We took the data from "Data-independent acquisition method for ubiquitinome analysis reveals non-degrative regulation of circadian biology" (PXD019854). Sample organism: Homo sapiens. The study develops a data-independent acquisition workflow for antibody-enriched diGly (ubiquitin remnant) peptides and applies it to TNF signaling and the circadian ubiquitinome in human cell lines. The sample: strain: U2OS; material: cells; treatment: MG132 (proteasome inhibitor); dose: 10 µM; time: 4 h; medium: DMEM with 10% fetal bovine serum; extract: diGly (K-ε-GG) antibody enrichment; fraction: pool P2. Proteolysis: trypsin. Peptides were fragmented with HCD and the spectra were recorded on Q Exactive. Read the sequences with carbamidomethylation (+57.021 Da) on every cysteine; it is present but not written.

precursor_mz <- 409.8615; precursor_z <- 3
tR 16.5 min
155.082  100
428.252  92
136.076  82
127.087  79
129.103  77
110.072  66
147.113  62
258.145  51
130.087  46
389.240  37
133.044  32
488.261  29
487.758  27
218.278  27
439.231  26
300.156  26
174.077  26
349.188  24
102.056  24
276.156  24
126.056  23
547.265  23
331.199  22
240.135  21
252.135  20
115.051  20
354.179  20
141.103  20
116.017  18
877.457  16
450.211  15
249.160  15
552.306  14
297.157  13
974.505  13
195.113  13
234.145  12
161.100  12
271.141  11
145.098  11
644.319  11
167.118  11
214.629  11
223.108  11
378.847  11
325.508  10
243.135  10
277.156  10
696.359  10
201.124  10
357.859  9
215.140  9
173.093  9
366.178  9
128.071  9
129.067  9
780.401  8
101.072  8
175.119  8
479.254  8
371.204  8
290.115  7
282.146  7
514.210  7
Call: EK[+114.0429]CGSYLEK
How sure: confident, 99%
Modifications: a diglycine remnant of ubiquitin on K2
Chemical formula: C51H82N14O19S
Backbone bonds with an ion: 5 of 8
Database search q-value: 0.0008
Protein match: Dysferlin (DYSF, O75923)
Organism: Homo sapiens
Order taken from the database: E1-C3, G4-S5
Annotation:
a1 102.056
y1-18 129.103
y1-17 130.087
imm C(cam) 133.044
imm Y 136.076
y1 147.113
y2-18 258.145
y2 276.156
b2-18 354.179
y3 389.240
b3-18 514.210
y4 552.306
y6 696.359